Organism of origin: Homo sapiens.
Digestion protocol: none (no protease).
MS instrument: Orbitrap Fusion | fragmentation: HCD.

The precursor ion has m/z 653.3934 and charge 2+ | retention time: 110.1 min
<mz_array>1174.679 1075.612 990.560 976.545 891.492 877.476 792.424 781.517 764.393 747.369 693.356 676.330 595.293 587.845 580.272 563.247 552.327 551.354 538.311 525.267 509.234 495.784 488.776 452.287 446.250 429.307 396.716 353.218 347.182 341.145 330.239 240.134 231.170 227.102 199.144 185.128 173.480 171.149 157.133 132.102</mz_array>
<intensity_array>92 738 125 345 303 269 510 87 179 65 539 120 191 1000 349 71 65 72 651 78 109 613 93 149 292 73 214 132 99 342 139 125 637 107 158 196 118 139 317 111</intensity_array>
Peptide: ALPENPAALVVVL
Certainty: 0.99
Modifications: none
Chemical formula: C61H104N14O17
Precursor error: +1.4 ppm
Backbone bonds with an ion: 8 of 12
Protein: C-type mannose receptor 2 (MRC2, Q9UBG0)
Protein's organism: Homo sapiens
Observed mass: 1304.772 Da
Annotation: [(132.102, "y1"), (231.170, "y2"), (330.239, "y3"), (429.307, "y4"), (781.517, "y8"), (185.128, "b2"), (525.267, "b5"), (693.356, "b7"), (764.393, "b8"), (877.476, "b9"), (976.545, "b10"), (1075.612, "b11"), (1174.679, "b12"), (676.330, "b7-NH3"), (747.369, "b8-NH3"), (157.133, "a2"), (240.134, "int PAA"), (341.145, "int PEN"), (353.218, "int PAAL"), (452.287, "int PAALV"), (509.234, "int PENPA"), (551.354, "int PAALVV"), (580.272, "int PENPAA")]